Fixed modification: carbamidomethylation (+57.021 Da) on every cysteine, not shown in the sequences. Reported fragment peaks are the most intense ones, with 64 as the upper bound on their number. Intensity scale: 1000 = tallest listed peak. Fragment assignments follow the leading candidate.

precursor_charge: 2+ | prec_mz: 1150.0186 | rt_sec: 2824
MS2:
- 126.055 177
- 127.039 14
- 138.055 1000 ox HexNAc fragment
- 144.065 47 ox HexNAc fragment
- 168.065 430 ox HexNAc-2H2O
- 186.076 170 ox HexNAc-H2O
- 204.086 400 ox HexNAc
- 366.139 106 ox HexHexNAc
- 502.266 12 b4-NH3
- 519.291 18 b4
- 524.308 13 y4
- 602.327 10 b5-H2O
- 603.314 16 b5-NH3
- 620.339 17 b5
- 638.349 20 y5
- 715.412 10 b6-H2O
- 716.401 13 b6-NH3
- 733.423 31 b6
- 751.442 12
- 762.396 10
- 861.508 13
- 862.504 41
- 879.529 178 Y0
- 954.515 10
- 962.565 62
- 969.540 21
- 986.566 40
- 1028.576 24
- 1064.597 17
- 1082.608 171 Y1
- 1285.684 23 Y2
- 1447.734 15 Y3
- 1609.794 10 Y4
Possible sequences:
1) KLN(+1419.50)YTLK [probable, 90%]
Formula: C95H159N13O51
Monoisotopic mass: 2298.0248 Da
Error: -0.9 ppm
Intensity explained: 86%
Bond coverage: 5 of 6
Species: Mus musculus
Precursor neutral mass: 2298.023 Da

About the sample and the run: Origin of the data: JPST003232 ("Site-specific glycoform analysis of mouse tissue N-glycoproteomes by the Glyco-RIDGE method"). Source organism: Mus musculus. Tissue proteins digested, glycopeptides enriched and desialylated (sialidase), optionally fractionated on ODS; analysed on monolithic column nanoLC with LTQ Orbitrap Velos, data-dependent HCD. Conditions of this sample: material: kidney. Cleavage enzyme: trypsin. The mass spectrometer used for acquisition was LTQ Orbitrap Velos.